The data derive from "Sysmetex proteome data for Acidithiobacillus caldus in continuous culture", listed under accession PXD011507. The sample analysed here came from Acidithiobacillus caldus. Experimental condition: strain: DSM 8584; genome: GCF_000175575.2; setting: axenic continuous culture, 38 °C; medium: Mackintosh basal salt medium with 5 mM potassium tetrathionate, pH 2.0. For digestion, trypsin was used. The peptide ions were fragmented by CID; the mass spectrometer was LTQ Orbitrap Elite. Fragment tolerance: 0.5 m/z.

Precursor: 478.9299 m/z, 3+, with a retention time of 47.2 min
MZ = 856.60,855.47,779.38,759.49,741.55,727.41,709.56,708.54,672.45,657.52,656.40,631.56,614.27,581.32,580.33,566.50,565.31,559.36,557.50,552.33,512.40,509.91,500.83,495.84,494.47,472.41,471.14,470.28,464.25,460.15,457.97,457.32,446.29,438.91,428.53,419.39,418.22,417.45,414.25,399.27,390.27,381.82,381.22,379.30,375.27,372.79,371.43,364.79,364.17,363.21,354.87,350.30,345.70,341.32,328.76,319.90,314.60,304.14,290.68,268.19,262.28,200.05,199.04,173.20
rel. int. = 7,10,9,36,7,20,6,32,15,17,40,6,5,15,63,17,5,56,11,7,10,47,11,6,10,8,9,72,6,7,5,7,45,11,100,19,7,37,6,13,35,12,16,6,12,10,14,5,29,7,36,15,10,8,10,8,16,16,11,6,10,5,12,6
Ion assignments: 304.14 [y2 +ER]; 417.45 [y3 +L]; 580.33 [y4 +Y]; 290.68 [y4++]; 708.54 [y5 +Q]; 354.87 [y5++]; 779.38 [y6 +A]; 390.27 [y6++]; 341.32 [b3 +LRA]; 470.28 [b4 +E]; 656.40 [b6 +SV]; 328.76 [b6++]; 727.41 [b7 +A]; 364.17 [b7++]; 855.47 [b8 +Q]; 428.53 [b8++]; 509.91 [b9++ +Y]; 566.50 [b10++ +L]; 399.27 [y3-H2O]; 381.22 [y6-H2O++]; 419.39 [b8-H2O++]; 500.83 [b9-H2O++]; 557.50 [b10-H2O++ or b5]; 471.14 [b4 M+1]; 581.32 [y4 M+1]; 657.52 [b6 M+1]; 709.56 [y5 M+1]
Call: LRAESVAQYLER 99%
Modifications: none
Formula: C62H103N19O20
Monoisotopic mass: 1433.7627 Da
Mass error: +3.6 ppm
Cleavages seen: 7 of 11
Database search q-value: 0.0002
Neutral mass: 1433.768 Da